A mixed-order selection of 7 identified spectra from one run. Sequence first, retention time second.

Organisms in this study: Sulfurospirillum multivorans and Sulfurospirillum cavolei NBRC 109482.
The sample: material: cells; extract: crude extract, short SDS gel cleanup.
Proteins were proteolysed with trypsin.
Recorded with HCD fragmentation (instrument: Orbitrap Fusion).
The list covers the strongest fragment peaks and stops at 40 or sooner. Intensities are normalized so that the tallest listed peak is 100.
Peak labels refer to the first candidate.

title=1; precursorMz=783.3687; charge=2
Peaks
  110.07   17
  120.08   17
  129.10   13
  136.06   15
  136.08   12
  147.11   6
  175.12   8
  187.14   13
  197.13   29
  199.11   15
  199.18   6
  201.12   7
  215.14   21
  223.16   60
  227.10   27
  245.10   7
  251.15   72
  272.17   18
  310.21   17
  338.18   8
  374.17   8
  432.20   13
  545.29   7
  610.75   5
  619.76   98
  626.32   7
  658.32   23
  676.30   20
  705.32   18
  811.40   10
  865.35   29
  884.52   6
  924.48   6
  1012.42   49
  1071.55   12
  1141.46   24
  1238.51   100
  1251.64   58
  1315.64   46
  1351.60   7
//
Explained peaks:
- y1, 175.12
- y2, 272.17
- y3, 432.20
- y4, 545.29
- y5, 705.32
- y6, 865.35
- y7, 1012.42
- y8, 1141.46
- y9, 1238.51
- y9^2, 619.76
- y10, 1351.60
- y10^2, 676.30
- b2, 215.14
- y9-H2O^2, 610.75
- b2-H2O, 197.13
- b3-H2O, 310.21
- a2, 187.14
- int(PE-CO), 199.11
- int(PE), 227.10
- int(PEF), 374.17
- Imm-F, 120.08
Best hit: LTLPEFC(+57.02)C(+57.02)LC(+57.02)PR
Certainty: confident
Competing matches: none in contention
Likely also present: HLPM(+15.99)FLSGLSEYR (2+), giving b2 251.15, y2 338.18, y7 811.40, y8 924.48, y9 1071.55, y11 1315.64
Eluted at 65.6 min

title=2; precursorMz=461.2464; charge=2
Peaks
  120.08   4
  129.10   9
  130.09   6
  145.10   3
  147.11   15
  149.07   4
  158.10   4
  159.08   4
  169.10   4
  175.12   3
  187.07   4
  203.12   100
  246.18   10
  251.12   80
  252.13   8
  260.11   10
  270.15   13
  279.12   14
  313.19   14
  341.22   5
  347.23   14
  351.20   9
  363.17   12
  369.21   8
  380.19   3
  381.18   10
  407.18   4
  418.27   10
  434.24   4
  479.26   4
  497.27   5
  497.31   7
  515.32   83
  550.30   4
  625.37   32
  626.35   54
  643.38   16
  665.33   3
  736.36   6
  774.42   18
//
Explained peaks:
- y1, 147.11
- y2, 246.18
- y3, 347.23
- y4, 418.27
- y5, 515.32
- y6, 643.38
- y7, 774.42
- b2, 279.12
- b3, 407.18
- y1-H2O, 129.10
- y1-NH3, 130.09
- y5-H2O, 497.31
- y6-H2O, 625.37
- y6-NH3, 626.35
- y6-H2O^2, 313.19
- a2, 251.12
- int(PA), 169.10
- int(PAT-H2O), 252.13
- int(MQ), 260.11
- int(PAT), 270.15
- int(PATV), 369.21
- Imm-F, 120.08
Best hit: FMQPATVK
Certainty: confident
Competing matches: none in contention
Eluted at 26.6 min

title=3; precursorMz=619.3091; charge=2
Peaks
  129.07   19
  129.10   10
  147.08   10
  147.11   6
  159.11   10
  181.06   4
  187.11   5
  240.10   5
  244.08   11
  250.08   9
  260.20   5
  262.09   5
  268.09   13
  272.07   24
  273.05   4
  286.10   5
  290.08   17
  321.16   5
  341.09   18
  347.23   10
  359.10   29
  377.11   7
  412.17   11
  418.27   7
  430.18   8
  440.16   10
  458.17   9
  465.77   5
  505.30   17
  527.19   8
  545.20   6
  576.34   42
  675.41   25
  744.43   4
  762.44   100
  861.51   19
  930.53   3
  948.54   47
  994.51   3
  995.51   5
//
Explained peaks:
- y1, 147.11
- y2, 260.20
- y3, 347.23
- y4, 418.27
- y5, 505.30
- y6, 576.34
- y7, 675.41
- y8, 762.44
- y9, 861.51
- y10, 948.54
- b2, 290.08
- b3, 377.11
- y1-H2O, 129.10
- y8-H2O, 744.43
- y10-H2O, 930.53
- y10-H2O^2, 465.77
- b2-H2O, 272.07
- b3-H2O, 359.10
- b4-H2O, 458.17
- b5-H2O, 545.20
- a2, 262.09
- int(SV-CO), 159.11
- int(SV), 187.11
Best hit: EC(+57.02)SVSVASASLK
Certainty: confident
Competing matches: none in contention
Eluted at 32.4 min

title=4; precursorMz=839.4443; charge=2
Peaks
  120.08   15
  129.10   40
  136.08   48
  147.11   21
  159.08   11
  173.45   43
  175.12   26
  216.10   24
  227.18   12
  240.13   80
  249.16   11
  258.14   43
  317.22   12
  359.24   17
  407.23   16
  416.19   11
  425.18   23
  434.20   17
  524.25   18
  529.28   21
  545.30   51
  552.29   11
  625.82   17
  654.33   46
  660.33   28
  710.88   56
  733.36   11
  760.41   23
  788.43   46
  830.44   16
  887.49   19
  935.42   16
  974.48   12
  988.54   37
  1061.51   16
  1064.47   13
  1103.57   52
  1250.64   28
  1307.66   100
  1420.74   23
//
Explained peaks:
- y1, 175.12
- y3, 359.24
- y5, 545.30
- y6, 660.33
- y7, 788.43
- y8, 887.49
- y9, 988.54
- y10, 1103.57
- y10^2, 552.29
- y11, 1250.64
- y11^2, 625.82
- y12, 1307.66
- y12^2, 654.33
- y13, 1420.74
- y13^2, 710.88
- y14^2, 760.41
- b2, 159.08
- b3, 258.14
- b3-H2O, 240.13
- precursor-H2O^2, 830.44
- Imm-F, 120.08
Best hit: ASVLGFDTVKDGEAIR
Certainty: confident
Competing matches: none in contention
Eluted at 49.5 min

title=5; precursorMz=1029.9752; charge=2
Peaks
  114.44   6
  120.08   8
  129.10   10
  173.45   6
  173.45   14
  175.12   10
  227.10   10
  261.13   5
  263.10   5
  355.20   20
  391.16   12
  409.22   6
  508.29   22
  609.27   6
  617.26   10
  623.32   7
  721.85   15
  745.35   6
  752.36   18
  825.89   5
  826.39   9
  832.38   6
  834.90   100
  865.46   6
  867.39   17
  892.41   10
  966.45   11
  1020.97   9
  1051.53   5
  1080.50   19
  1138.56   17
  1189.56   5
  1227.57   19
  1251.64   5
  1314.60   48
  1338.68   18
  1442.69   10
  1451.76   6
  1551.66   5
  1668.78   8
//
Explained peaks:
- y1, 175.12
- y3, 409.22
- y4, 508.29
- y5, 623.32
- y6, 752.36
- y7, 867.39
- y8, 966.45
- y9, 1080.50
- y10, 1227.57
- y11, 1314.60
- y12, 1442.69
- y12^2, 721.85
- y14, 1668.78
- y14^2, 834.90
- y15^2, 892.41
- b4, 391.16
- b6, 617.26
- b7, 745.35
- b8, 832.38
- b14, 1551.66
- y14-H2O^2, 825.89
- y14-NH3^2, 826.39
- precursor-H2O^2, 1020.97
- int(PE), 227.10
- int(FD), 263.10
- int(PEK), 355.20
- Imm-F, 120.08
Best hit: AGFDPEKSFNVDEDVYAR
Certainty: confident
Competing matches: none in contention
Likely also present: LM(+15.99)ANYISISADGTVTGTTTK (2+), giving b2 261.13, b5 609.27, y9 865.46, y11 1051.53, y12 1138.56, y13 1251.64, y14 1338.68, y15 1451.76
Eluted at 55.5 min

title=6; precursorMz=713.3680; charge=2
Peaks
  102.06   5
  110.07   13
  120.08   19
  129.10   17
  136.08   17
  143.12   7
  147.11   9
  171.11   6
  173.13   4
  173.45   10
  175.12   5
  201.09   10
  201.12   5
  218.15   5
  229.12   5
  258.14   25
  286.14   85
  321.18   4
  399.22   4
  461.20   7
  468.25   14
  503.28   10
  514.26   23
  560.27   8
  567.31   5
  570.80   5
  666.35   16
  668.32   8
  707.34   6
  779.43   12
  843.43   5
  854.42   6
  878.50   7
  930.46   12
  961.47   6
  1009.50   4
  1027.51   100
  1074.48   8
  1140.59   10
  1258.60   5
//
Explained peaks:
- y1, 147.11
- y3, 321.18
- y4, 468.25
- y5, 567.31
- y7, 843.43
- y8, 930.46
- y9, 1027.51
- y9^2, 514.26
- y10, 1140.59
- y10^2, 570.80
- b3, 286.14
- b4, 399.22
- y1-H2O, 129.10
- y9-H2O, 1009.50
- a3, 258.14
- int(GI-CO), 143.12
- int(GI), 171.11
- int(PSEF), 461.20
- int(PSEFV), 560.27
- int(PSEFVF), 707.34
- Imm-E, 102.06
- Imm-F, 120.08
Best hit: DGIIPSEFVFSSK
Certainty: confident
Competing matches: none in contention
Eluted at 73.2 min

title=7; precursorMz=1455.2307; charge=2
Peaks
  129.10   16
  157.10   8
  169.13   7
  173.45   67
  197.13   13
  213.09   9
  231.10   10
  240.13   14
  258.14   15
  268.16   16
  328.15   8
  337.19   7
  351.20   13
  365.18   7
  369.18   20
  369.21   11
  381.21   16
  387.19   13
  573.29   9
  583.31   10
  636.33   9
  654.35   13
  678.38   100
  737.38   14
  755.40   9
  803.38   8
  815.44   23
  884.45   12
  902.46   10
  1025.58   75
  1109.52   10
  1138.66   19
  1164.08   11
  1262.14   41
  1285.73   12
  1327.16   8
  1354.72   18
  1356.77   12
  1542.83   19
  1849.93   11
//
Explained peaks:
- y3, 381.21
- y6, 678.38
- y7, 815.44
- y9, 1025.58
- y10, 1138.66
- y11, 1285.73
- y12, 1356.77
- y14, 1542.83
- y16, 1849.93
- y21^2, 1164.08
- y23^2, 1262.14
- b2, 157.10
- b3, 258.14
- b4, 387.19
- b6, 583.31
- b7, 654.35
- b8, 755.40
- b9, 902.46
- b3-H2O, 240.13
- b4-H2O, 369.18
- b7-H2O, 636.33
- b8-H2O, 737.38
- b9-H2O, 884.45
- a2, 129.10
- int(PV-CO), 169.13
- int(PV), 197.13
- int(TE-H2O), 213.09
- int(TE), 231.10
- int(PVA), 268.16
- int(TEP), 328.15
- int(PVAT), 369.21
Best hit: GVTEPVATFSAC(+57.02)FGEAFLPLHPTVYAK
Certainty: confident
Competing matches: none in contention
Eluted at 82.0 min